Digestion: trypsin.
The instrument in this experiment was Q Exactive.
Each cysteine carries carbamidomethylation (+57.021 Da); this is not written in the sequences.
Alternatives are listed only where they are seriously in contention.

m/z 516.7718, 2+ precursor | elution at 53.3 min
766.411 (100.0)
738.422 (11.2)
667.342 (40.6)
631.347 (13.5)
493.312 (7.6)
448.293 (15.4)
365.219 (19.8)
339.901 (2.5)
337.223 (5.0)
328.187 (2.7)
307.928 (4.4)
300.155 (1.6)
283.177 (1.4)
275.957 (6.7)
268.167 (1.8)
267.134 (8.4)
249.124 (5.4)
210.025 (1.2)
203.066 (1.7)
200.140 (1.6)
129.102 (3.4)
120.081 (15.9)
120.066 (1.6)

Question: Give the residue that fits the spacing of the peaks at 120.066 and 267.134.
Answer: With a residue mass of 147.068, phenylalanine (F) matches the gap of 147.068.

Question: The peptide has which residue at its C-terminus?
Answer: T (threonine).

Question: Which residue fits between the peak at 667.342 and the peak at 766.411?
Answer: With a residue mass of 99.068, valine (V) matches the gap of 99.069.

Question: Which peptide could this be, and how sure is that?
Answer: SDAKPPAVFT 0.99

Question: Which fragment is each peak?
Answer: {"120.07": "y(1)", "267.13": "y(2)", "631.35": "y(6)", "203.07": "b(2)", "667.34": "b(7)", "766.41": "b(8)", "249.12": "y(2)-H2O", "200.14": "internal-AK", "268.17": "internal-PAV", "365.22": "internal-PPAV", "120.08": "immonium F"}

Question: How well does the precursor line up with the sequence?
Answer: Expected m/z 516.7717; deviation +0.3 ppm.